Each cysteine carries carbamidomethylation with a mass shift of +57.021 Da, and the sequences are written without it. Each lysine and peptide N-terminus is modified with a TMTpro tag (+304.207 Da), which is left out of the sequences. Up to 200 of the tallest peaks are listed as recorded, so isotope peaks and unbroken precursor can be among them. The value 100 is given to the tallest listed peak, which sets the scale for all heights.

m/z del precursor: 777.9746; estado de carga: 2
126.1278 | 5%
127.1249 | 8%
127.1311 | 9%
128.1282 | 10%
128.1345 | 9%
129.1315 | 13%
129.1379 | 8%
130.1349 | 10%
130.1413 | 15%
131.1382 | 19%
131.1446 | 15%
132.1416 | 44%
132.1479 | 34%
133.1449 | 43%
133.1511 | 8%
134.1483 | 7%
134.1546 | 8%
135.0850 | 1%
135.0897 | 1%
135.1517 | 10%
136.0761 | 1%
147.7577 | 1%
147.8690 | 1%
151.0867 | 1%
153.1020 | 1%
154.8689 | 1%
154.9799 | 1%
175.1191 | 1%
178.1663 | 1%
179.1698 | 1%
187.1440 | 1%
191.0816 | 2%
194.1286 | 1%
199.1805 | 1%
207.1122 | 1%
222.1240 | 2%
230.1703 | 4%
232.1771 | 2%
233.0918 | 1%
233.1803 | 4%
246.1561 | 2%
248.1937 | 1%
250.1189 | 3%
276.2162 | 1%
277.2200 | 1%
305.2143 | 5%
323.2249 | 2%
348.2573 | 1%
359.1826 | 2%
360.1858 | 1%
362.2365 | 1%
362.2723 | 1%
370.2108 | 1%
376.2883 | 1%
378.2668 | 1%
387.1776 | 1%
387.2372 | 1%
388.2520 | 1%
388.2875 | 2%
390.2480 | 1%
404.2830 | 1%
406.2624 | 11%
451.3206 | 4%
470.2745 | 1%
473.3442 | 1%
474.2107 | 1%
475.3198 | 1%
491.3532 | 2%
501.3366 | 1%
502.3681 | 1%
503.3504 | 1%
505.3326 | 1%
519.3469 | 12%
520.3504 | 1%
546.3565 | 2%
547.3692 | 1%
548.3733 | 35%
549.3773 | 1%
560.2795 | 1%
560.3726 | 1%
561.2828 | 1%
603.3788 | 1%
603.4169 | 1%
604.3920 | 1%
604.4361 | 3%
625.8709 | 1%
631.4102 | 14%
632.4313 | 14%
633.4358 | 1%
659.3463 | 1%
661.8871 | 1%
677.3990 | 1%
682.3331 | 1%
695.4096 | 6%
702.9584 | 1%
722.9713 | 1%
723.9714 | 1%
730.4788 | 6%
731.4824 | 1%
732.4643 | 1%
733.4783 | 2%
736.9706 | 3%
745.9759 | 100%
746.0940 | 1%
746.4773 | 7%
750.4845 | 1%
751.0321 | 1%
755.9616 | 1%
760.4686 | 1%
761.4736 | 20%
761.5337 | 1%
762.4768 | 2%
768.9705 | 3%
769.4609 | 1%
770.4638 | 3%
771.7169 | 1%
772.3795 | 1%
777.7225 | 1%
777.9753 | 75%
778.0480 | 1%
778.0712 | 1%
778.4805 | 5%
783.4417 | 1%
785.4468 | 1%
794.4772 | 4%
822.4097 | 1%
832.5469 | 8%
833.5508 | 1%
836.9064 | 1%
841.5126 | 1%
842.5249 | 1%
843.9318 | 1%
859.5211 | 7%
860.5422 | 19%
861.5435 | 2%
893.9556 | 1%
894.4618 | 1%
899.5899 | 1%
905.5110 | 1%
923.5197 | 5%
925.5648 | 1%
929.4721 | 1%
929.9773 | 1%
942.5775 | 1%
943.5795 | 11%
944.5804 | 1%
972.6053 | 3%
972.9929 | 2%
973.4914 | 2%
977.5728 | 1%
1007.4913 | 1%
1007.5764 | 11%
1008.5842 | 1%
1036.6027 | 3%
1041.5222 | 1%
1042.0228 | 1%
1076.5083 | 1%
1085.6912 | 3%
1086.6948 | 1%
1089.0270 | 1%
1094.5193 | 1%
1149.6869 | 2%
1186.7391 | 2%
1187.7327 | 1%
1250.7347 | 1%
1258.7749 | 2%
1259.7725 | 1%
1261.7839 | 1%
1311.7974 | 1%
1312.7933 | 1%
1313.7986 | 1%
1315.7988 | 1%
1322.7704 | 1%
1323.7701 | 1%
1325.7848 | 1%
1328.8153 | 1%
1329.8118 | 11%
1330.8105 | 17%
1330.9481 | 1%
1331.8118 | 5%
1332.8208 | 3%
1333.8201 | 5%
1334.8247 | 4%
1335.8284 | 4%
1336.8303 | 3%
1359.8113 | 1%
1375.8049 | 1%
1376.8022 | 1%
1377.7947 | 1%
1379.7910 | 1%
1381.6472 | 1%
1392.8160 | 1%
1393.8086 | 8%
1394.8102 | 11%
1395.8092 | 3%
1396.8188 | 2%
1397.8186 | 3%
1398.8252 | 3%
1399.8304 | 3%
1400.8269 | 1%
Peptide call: TLIEVM(+15.99)PK
Match confidence: very high, 99%
Runners-up: none found
Mods: oxidation on M6; Calculated mass: 1553.9348 Da; Error: -0.1 ppm; Share of listed intensity explained: 78%; Protein: Cytoplasmic FMR1-interacting protein 2 (Cyfip2, Q5SQX6); Protein's organism: Mus musculus; Order not shown by the fragments: none
Fragment annotation: 745.9759 prec-CH4SO²⁺, 777.9753 prec²⁺, 132.1416 reporter ion, 133.1449 reporter ion, 548.3733 y2, 132.1479 reporter ion, 761.4736 b4, 131.1382 reporter ion, 860.5422 b5, 131.1446 reporter ion, 130.1413 reporter ion, 632.4313 b3, 631.4102 y3-CH4SO, 129.1315 reporter ion, 519.3469 b2, 406.2624 b1, 1007.5764 b6, 943.5795 b6-CH4SO, 130.1349 reporter ion, 135.1517 reporter ion, 128.1282 reporter ion, 127.1311 reporter ion, 128.1345 reporter ion, 127.1249 reporter ion, 129.1379 reporter ion, 832.5469 a5, 133.1511 reporter ion, 134.1546 reporter ion, 134.1483 reporter ion, 746.4773 prec-CH4SO²⁺ M+1, 859.5211 y5-CH4SO, 695.4096 y3, 730.4788 y4-CH4SO, 778.4805 prec²⁺ M+1, 126.1278 reporter ion, 305.2143 cleaved tag, 923.5197 y5, 451.3206 y1, 794.4772 y4, 972.6053 y6-CH4SO, 1085.6912 y7-CH4SO, 768.9705 prec-H2O²⁺, 1036.6027 y6, 604.4361 a3, 733.4783 a4, 1149.6869 y7, 491.3532 a2, 861.5435 b5 M+1, 762.4768 b4 M+1, 501.3366 b2-H2O, 549.3773 y2 M+1, 378.2668 a1, 833.5508 a5 M+1, 1008.5842 b6 M+1, 944.5804 b6-CH4SO M+1, 905.5110 y5-H2O, 677.3990 y3-H2O, 520.3504 b2 M+1, 633.4358 b3 M+1, 1086.6948 y7-CH4SO M+1, 769.4609 prec-NH3²⁺, 731.4824 y4-CH4SO M+1

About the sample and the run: Species sampled: Mus musculus. Sample details: extract: streptavidin-enriched biotinylated proteins; fraction: fraction 7. Enzymatic digestion was performed using trypsin. Peptide fragmentation: HCD.